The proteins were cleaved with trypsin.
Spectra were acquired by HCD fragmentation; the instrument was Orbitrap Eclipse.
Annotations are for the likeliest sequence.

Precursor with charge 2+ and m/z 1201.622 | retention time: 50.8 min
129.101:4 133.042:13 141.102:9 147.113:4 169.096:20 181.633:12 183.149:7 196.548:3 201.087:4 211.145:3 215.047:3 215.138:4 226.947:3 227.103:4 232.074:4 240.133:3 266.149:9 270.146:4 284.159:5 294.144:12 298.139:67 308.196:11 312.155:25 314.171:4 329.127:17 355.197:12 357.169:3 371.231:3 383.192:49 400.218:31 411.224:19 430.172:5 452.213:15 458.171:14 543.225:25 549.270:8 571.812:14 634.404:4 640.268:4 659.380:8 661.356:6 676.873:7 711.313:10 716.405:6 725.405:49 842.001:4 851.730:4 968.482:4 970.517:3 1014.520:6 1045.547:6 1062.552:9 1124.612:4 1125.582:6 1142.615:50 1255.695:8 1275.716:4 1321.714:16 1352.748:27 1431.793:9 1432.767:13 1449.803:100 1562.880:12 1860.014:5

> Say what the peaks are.
147.11 is y1 | 659.38 is y5 | 1142.62 is y10 | 1255.70 is y11 | 1352.75 is y12 | 676.87 is y12 2+ | 1449.80 is y13 | 725.41 is y13 2+ | 1562.88 is y14 | 1860.01 is y17 | 312.16 is b3 | 383.19 is b4 | 543.23 is b5 | 640.27 is b6 | 711.31 is b7 | 129.10 is y1-H2O | 371.23 is y3-NH3 | 1124.61 is y10-H2O | 1125.58 is y10-NH3 | 1431.79 is y13-H2O | 1432.77 is y13-NH3 | 716.41 is y13-H2O 2+ | 294.14 is b3-H2O | 284.16 is a3 | 355.20 is a4 | 141.10 is internal PA-CO | 169.10 is internal PA | 183.15 is internal LP-CO | 201.09 is internal AE | 211.15 is internal LP | 232.07 is internal AC(cam) | 298.14 is internal PAE | 308.20 is internal LPP | 314.17 is internal AEL | 329.13 is internal AC(cam)P | 411.22 is internal PAEL | 458.17 is internal C(cam)PAE | 133.04 is immonium C(cam)

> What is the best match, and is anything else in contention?
(pyro)-QSLAC(cam)PAELPPLPSGLERDQIK 99%